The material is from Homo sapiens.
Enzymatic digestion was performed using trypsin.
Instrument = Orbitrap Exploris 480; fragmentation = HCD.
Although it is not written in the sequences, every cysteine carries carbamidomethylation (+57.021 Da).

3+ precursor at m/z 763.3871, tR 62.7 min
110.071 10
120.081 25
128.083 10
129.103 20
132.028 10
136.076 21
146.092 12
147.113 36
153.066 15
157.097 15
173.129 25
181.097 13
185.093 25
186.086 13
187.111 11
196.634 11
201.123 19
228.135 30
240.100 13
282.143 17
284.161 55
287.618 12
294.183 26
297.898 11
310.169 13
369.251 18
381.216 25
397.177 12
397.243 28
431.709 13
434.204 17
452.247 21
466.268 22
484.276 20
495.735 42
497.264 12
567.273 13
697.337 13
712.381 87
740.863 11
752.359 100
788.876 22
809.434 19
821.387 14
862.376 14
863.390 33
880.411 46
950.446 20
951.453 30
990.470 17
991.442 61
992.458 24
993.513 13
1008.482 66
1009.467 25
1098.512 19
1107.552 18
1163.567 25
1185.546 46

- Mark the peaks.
  147.11 -> y1 | 294.18 -> y2 | 381.22 -> y3 | 452.25 -> y4 | 567.27 -> y5 | 752.36 -> y7 | 880.41 -> y8 | 1008.48 -> y9 | 1107.55 -> y10 | 788.88 -> y15²⁺ | 185.09 -> b2 | 284.16 -> b3 | 397.24 -> b4 | 484.28 -> b5 | 712.38 -> b7 | 809.43 -> b8 | 993.51 -> b10 | 129.10 -> y1-H2O | 863.39 -> y8-NH3 | 431.71 -> y8-H2O²⁺ | 990.47 -> y9-H2O | 991.44 -> y9-NH3 | 495.74 -> y9-H2O²⁺ | 466.27 -> b5-H2O | 157.10 -> a2 | 369.25 -> a4 | 173.13 -> int(IS-CO) | 186.09 -> int(QG) | 201.12 -> int(IS) | 228.14 -> int(VQ) | 282.14 -> int(PPS) | 120.08 -> Imm-F

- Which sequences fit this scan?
  SPVISIDPPSSTVQQGQDASFK
Confidence: 0.99
Competing matches: none close

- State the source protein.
  Basement membrane-specific heparan sulfate proteoglycan core protein (HSPG2, P98160), residues 3021 to 3042.